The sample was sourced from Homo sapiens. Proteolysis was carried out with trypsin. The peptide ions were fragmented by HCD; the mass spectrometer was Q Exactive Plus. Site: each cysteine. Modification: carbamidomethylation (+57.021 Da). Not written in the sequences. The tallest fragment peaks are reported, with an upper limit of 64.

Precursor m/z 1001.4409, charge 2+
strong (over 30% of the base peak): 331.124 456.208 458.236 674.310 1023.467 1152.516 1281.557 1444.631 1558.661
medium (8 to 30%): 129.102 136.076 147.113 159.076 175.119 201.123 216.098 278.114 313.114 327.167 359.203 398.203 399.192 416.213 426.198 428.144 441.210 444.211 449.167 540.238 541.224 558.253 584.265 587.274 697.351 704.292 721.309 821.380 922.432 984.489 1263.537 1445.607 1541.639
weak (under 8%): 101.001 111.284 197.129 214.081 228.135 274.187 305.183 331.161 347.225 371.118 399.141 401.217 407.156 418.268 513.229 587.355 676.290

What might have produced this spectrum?
TGGDINYEETTFSEGPER (prob. 99%)

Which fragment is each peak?
imm. Y = 136.08 | b2 = 159.08 | y1 = 175.12 | b3 = 216.10 | int. IN = 228.14 | int. NY = 278.11 | b4-H2O = 313.11 | b4 = 331.12 | y3 = 401.22 | int. NYE = 407.16 | a5 = 416.21 | b5-H2O = 426.20 | y4-NH3 = 441.21 | b5 = 444.21 | y4 = 458.24 | b6-H2O = 540.24 | b6-NH3 = 541.22 | b6 = 558.25 | y5 = 587.27 | y6 = 674.31 | b7-NH3 = 704.29 | b7 = 721.31 | y7 = 821.38 | y8 = 922.43 | y9 = 1023.47 | y10 = 1152.52 | y11-H2O = 1263.54 | y11 = 1281.56 | y12 = 1444.63 | y13-NH3 = 1541.64 | y13 = 1558.66